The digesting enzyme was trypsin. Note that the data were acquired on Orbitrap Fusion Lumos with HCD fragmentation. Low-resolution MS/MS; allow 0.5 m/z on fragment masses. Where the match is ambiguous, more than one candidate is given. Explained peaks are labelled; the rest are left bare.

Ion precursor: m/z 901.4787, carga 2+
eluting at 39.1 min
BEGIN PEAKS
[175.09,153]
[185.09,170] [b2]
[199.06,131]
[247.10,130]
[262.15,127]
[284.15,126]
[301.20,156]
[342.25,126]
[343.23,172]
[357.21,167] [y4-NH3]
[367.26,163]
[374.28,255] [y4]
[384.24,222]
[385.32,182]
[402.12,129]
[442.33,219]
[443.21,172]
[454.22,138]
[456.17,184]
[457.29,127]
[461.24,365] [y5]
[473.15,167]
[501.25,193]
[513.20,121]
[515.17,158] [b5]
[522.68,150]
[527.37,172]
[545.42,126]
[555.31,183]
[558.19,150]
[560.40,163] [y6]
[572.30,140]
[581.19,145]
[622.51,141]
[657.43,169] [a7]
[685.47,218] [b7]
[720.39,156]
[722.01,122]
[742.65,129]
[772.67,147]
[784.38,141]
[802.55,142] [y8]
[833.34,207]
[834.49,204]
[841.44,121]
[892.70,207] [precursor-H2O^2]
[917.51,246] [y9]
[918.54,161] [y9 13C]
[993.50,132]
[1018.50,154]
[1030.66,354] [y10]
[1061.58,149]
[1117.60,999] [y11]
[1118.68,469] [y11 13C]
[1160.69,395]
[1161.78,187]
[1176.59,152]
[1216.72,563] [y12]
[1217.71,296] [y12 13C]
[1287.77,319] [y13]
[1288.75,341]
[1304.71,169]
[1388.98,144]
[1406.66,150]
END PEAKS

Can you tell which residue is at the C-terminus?
K, that is, lysine.

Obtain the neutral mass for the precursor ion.
Neutral mass: 1800.943 Da; formula: (m/z − 1.00728) × 2.

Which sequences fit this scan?
IANDTAVSLDEIVSGVAK, very high

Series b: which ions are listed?
b2, b5 and b7.

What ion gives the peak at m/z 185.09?
Ion b2 is the peak at m/z 185.09: the first 2 residues (IA), charge 1+.

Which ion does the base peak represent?
m/z 1117.60: y11, the last 11 residues (SLDEIVSGVAK), charge 1+.

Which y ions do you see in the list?
y4, y5, y6, y8, y9, y10, y11, y12 and y13.